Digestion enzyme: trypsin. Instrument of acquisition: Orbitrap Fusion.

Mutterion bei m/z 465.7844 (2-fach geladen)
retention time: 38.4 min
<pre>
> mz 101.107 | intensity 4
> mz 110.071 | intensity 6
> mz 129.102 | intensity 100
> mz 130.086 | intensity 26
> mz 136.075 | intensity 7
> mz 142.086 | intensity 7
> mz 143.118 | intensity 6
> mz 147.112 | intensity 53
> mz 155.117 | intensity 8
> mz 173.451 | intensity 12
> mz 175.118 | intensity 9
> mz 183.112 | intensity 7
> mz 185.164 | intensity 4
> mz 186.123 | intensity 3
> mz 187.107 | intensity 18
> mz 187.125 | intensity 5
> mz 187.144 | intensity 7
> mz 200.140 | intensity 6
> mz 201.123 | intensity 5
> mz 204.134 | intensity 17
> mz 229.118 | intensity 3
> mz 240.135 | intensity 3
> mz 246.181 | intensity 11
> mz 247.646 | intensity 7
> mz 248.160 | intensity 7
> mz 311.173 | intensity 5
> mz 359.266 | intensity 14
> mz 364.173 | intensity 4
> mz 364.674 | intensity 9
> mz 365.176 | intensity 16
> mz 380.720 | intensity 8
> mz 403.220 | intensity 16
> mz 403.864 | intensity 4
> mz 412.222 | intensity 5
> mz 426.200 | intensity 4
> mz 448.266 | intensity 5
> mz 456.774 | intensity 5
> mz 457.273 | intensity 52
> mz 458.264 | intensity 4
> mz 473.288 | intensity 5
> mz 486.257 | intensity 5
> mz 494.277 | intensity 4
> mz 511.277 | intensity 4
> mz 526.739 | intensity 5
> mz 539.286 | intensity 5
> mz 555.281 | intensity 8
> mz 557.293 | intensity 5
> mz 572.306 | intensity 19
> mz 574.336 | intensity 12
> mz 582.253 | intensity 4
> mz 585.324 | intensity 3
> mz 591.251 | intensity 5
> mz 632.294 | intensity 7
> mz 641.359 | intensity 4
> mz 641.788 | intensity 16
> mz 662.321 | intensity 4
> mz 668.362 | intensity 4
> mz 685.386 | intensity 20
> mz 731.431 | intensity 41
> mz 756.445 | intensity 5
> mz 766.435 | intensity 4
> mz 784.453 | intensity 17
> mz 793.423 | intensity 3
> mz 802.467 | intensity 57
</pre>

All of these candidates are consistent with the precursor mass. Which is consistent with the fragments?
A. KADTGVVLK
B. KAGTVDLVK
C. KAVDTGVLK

Answer: B, KAGTVDLVK.

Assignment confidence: high
Peaks accounted for: 147.112 y1 | 246.181 y2 | 359.266 y3 | 731.431 y7 | 802.467 y8 | 200.140 b2 | 457.273 b5 | 572.306 b6 | 685.386 b7 | 784.453 b8 | 129.102 y1-H2O | 130.086 y1-NH3 | 183.112 b2-NH3 | 240.135 b3-NH3 | 555.281 b6-NH3 | 668.362 b7-NH3 | 766.435 b8-H2O | 101.107 a1 | 456.774 prec-H2O(2+) | 201.123 internal-TV | 229.118 internal-DL